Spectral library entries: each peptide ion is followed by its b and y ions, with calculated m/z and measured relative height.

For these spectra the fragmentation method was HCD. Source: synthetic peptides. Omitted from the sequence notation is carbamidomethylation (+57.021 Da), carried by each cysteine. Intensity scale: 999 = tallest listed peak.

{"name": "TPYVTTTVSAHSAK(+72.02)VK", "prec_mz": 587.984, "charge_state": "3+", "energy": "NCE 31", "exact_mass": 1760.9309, "mz": [147.113, 199.108, 246.181, 362.171, 371.216, 406.735, 446.297, 450.251, 461.239, 499.785, 550.309, 579.793, 600.833, 651.357, 658.828, 663.335, 700.891, 741.425, 782.422, 812.462, 899.495, 998.563, 1021.520, 1099.611, 1301.706], "intensity": [711, 289, 253, 441, 376, 44, 15, 94, 254, 49, 43, 999, 23, 675, 59, 11, 195, 186, 405, 57, 490, 58, 34, 113, 75], "assignment": ["y1", "b2", "y2", "b3", "y6 2+", "y7 2+", "y3", "y8 2+", "b4", "y9 2+", "y10 2+", "b11 2+", "y11 2+", "y12 2+", "b13 2+", "b6", "y13 2+", "y6", "y14 2+", "y7", "y8", "y9", "b10", "y10", "y12"]}

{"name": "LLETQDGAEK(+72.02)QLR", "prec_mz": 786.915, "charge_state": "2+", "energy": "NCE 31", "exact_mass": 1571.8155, "mz": [175.119, 227.175, 288.203, 356.218, 408.732, 416.262, 457.266, 558.786, 585.324, 609.310, 616.378, 673.831, 700.351, 730.373, 745.420, 816.457, 828.410, 873.479, 988.506, 1116.564, 1157.568, 1217.612, 1285.627, 1346.655, 1459.739], "intensity": [408, 999, 172, 266, 10, 227, 89, 31, 45, 31, 329, 12, 56, 8, 375, 193, 4, 875, 993, 442, 17, 668, 5, 483, 26], "assignment": ["y1", "b2", "y2", "b3", "y6 2+", "y3", "b4", "y9 2+", "b5", "y10 2+", "y4", "y11 2+", "b6", "y12 2+", "y5", "y6", "b8", "y7", "y8", "y9", "b10", "y10", "b11", "y11", "y12"]}

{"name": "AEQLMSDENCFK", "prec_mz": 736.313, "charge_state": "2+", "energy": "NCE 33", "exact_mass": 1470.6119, "mz": [147.113, 201.087, 294.181, 329.146, 442.230, 454.212, 568.255, 697.297, 812.324, 899.356, 1030.397, 1143.481, 1271.539], "intensity": [270, 376, 102, 999, 175, 135, 213, 282, 233, 936, 977, 521, 116], "assignment": ["y1", "b2", "y2", "b3", "b4", "y3", "y4", "y5", "y6", "y7", "y8", "y9", "y10"]}

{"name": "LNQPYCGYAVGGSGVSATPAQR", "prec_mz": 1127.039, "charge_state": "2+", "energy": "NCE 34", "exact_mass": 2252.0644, "mz": [175.119, 228.134, 356.193, 471.267, 572.315, 643.352, 730.384, 886.474, 949.447, 973.506, 1030.528, 1067.462, 1087.549, 1186.617, 1257.655, 1420.718, 1477.739, 1637.770, 1800.833, 1897.886], "intensity": [166, 137, 104, 426, 144, 90, 237, 91, 49, 57, 188, 72, 999, 353, 376, 77, 204, 112, 53, 92], "assignment": ["y1", "b2", "b3", "y4", "y5", "y6", "y7", "y9", "y19 2+", "y10", "y11", "b9", "y12", "y13", "y14", "y15", "y16", "y17", "y18", "y19"]}